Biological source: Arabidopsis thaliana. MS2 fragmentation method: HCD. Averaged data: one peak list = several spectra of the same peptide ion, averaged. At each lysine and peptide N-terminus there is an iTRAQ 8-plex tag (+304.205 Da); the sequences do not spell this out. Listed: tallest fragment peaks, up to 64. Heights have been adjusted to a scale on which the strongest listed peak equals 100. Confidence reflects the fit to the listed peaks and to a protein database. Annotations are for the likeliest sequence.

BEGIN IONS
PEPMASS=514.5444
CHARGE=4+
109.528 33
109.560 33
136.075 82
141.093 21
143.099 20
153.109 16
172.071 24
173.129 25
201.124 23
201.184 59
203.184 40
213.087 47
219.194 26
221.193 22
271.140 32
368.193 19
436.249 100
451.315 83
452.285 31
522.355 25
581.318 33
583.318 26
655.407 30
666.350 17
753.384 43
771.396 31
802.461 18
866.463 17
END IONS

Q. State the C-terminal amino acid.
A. K, lysine.

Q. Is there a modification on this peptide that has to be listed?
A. No, none.

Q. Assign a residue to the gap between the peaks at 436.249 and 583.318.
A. Delta = 147.069; match: phenylalanine (F) (residue mass 147.068).

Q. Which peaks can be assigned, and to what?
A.
  271.140 int. VGN
  436.249 b1
  451.315 y1
  583.318 b2
  655.407 y3
  666.350 b3-H2O
  753.384 b4-H2O
  771.396 b4
  866.463 b5-H2O

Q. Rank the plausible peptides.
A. MFTSIVGNVFGFK
Reliability: confident
Competing matches: nothing close